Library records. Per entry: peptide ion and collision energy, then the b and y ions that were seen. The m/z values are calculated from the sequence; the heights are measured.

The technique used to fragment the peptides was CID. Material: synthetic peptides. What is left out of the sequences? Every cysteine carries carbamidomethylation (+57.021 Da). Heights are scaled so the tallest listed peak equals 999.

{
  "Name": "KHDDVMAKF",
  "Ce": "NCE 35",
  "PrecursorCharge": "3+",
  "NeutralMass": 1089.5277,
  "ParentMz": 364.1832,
  "mass_to_charge": [166.086,183.113,191.098,266.161,294.181,298.145,298.167,355.681,363.666,365.218,381.188,399.184,413.194,463.232,481.724,496.215,496.259,595.283,595.327,710.354,726.324,797.361,825.381],
  "rel_int": [999,7,1,7,68,17,17,394,4,1,5,414,5,234,15,11,11,17,17,2,233,2,1],
  "ann": ["y1","y3++","b3++","b2","y2","b5++","y5++","y6++","b6++","y3","b3","b7++","y7++","b8++","y8++","b4","y4","b5","y5","y6","b6","b7","y7"]
}

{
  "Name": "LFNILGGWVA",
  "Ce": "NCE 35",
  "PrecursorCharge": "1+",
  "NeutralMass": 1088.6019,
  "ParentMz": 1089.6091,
  "mass_to_charge": [375.203,432.224,488.287,489.246,601.371,602.330,658.392,715.414,829.457,901.493,976.525,1000.561],
  "rel_int": [17,2,19,6,44,39,35,66,59,458,20,999],
  "ann": ["y3","y4","b4","y5","b5","y6","b6","y7","y8","b8","y9","b9"]
}

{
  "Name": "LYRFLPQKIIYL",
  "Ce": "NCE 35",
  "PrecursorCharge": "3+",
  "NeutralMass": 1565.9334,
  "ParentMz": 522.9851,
  "mass_to_charge": [277.155,290.666,295.165,325.218,347.208,389.247,395.734,408.249,433.256,437.773,459.763,494.315,580.324,580.353,636.895,645.900,649.428,693.408,718.427,727.432,777.487,790.461,874.540,918.520,987.624,1046.615,1159.699],
  "rel_int": [39,3,250,4,155,2,75,16,66,533,78,9,260,260,533,51,56,685,999,59,36,10,151,37,1,4,4],
  "ann": ["b2","b4++","y2","y5++","b5++","y6++","b6++","y3","b3","y7++","b7++","y8++","b4","b9++","b10++","y10++","y5","b5","b11++","y11++","y6","b6","y7","b7","y8","b8","b9"]
}

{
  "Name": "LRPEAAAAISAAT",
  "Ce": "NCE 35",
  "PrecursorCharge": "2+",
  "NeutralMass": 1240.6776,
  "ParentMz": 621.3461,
  "mass_to_charge": [191.103,262.140,270.192,349.172,355.203,367.245,390.722,447.264,462.256,490.780,496.288,526.298,533.293,561.817,567.325,638.362,675.367,709.399,746.404,780.436,875.447,893.520,972.500,980.552,1051.589,1122.627,1128.601],
  "rel_int": [11,8,16,50,3,1,6,66,31,59,14,138,20,999,49,20,4,38,3,66,2,163,37,36,47,6,1],
  "ann": ["y2","y3","b2","y4","b7++","b3","b8++","b9++","y5","b10++","b4","b11++","y6","b12++","b5","b6","y8","b7","y9","b8","y10","b9","y11","b10","b11","b12","y12"]
}

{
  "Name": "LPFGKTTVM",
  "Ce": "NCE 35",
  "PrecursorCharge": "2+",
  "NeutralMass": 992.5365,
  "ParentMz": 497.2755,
  "mass_to_charge": [150.058,211.144,249.127,322.692,350.174,358.213,373.216,392.207,415.234,422.750,440.733,451.222,543.329,579.317,636.339,644.377,745.424,783.407,844.493,880.460],
  "rel_int": [37,59,19,1,4,32,3,104,18,87,999,6,17,7,84,10,29,257,151,41],
  "ann": ["y1","b2","y2","b6++","y3","b3","b7++","y7++","b4","b8++","y8++","y4","b5","y5","y6","b6","b7","y7","b8","y8"]
}

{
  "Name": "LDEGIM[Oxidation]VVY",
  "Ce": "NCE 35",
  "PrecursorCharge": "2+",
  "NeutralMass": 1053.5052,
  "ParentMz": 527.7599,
  "mass_to_charge": [182.081,229.118,281.150,358.161,380.218,415.182,528.266,640.337,675.302,697.359,774.370,826.401,873.439,941.428],
  "rel_int": [590,25,60,32,205,154,2,18,102,11,113,9,999,9],
  "ann": ["y1","b2","y2","b3","y3","b4","b5","y5","b6","y6","b7","y7","b8","y8"]
}

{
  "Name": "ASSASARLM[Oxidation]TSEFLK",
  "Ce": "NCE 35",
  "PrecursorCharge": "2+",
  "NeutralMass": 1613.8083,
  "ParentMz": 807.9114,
  "mass_to_charge": [246.108,260.197,316.162,317.146,404.178,407.265,436.215,446.221,475.215,496.745,536.308,540.261,570.808,606.326,623.340,631.316,649.842,678.317,685.361,724.388,744.400,772.393,871.423,891.435,984.507,992.483,1079.515,1140.608,1208.558,1211.645,1355.626,1456.746,1468.710],
  "rel_int": [6,173,20,18,61,493,76,32,99,110,92,27,80,135,235,214,68,367,165,291,999,383,106,302,201,260,196,83,689,34,460,15,770],
  "ann": ["b3","y2","b7++","b4","b5","y3","y7++","b9++","b6","b10++","y4","b11++","y9++","y10++","y5","b7","y11++","b13++","y12++","y6","b8","y14++","y7","b9","y8","b10","b11","y9","b12","y10","b13","y13","b14"]
}

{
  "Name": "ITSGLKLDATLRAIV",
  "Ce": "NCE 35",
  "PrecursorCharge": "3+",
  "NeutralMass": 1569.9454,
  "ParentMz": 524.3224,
  "mass_to_charge": [215.139,231.170,286.200,300.689,302.171,302.207,336.724,357.231,359.193,372.242,414.745,429.756,450.263,458.309,472.277,500.787,550.345,557.329,571.393,600.372,606.887,635.380,635.398,670.898,672.440,678.914,713.456,727.440,729.438,743.477,828.483,858.504,899.520,971.588,1000.567],
  "rel_int": [157,8,6,1,4,4,22,2,6,11,8,4,17,50,20,40,17,14,73,6,28,72,72,252,56,999,23,713,195,21,12,7,18,2,5],
  "ann": ["b2","y2","y5++","b6++","b3","y3","y6++","b7++","b4","y7++","b8++","y8++","b9++","y4","b5","b10++","y10++","b11++","y5","b6","y11++","b12++","y12++","b13++","y6","y13++","b7","b14++","y14++","y7","b8","y8","b9","y9","b10"]
}

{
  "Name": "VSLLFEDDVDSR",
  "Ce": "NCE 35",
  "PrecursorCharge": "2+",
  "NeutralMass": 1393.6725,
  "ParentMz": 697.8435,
  "mass_to_charge": [262.151,300.192,377.178,413.276,418.175,476.246,491.709,548.251,560.344,591.273,604.793,648.309,689.387,706.300,804.414,835.343,919.441,982.411,1018.509,1095.495,1133.536,1208.579,1220.568,1295.611],
  "rel_int": [107,91,118,167,3,71,38,32,139,97,238,60,161,217,57,577,48,999,77,262,109,44,14,12],
  "ann": ["y2","b3","y3","b4","y7++","y4","y8++","y9++","b5","y5","y10++","y11++","b6","y6","b7","y7","b8","y8","b9","y9","b10","y10","b11","y11"]
}

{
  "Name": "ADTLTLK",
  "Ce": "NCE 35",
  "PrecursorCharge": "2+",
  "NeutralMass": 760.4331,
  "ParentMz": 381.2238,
  "mass_to_charge": [147.113,187.071,260.197,288.119,288.192,345.705,361.245,401.203,474.329,502.251,575.376,615.335,690.403],
  "rel_int": [67,336,102,148,148,24,248,137,162,34,999,44,122],
  "ann": ["y1","b2","y2","b3","y5++","y6++","y3","b4","y4","b5","y5","b6","y6"]
}